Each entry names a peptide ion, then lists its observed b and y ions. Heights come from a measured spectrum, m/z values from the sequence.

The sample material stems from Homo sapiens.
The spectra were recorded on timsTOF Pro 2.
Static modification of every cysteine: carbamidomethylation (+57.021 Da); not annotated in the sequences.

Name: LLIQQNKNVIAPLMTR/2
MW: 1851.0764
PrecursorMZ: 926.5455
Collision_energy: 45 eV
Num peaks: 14
468.318 80 b4
520.291 92 y4
596.377 54 b5
617.344 28 y5
688.381 78 y6
801.465 77 y7
838.515 46 b7
900.534 34 y8
1014.576 10 y9
1051.626 72 b9
1235.747 14 b11
1256.714 100 y11
1384.773 43 y12
1512.832 23 y13

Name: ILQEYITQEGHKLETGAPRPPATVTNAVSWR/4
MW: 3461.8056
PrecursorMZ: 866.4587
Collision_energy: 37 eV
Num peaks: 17
355.234 44 b3
484.277 71 b4
517.275 61 y9^2+
647.340 46 b5
720.878 77 b12^2+
760.424 34 b6
776.423 56 y14^2+
777.420 60 b13^2+
840.452 48 y16^2+
841.941 77 b14^2+
890.976 76 y17^2+
892.465 100 b15^2+
955.498 56 y18^2+
956.494 65 b17^2+
1118.573 66 b9
1312.653 37 b11
1352.202 8 y25^2+

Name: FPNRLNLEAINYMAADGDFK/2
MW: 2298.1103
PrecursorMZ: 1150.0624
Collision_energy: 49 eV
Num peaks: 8
466.230 10 y4
628.357 56 b5
652.294 80 y6
723.331 12 y7
854.371 63 y8
1055.563 100 b9
1168.647 13 b10
1282.690 31 b11

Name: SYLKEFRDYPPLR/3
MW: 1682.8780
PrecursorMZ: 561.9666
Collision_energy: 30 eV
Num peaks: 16
251.103 57 b2
364.187 63 b3
385.256 45 y3
482.309 100 y4
492.282 58 b4
532.288 73 y8^2+
596.809 64 y9^2+
601.796 55 b9^2+
621.324 34 b5
645.372 41 y5
650.322 69 b10^2+
660.857 58 y10^2+
698.848 29 b11^2+
717.399 79 y11^2+
768.393 17 b6
798.930 46 y12^2+

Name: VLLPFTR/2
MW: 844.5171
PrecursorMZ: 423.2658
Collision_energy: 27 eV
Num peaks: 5
213.160 36 b2
423.235 11 y3
520.288 74 y4
633.372 100 y5
746.456 25 y6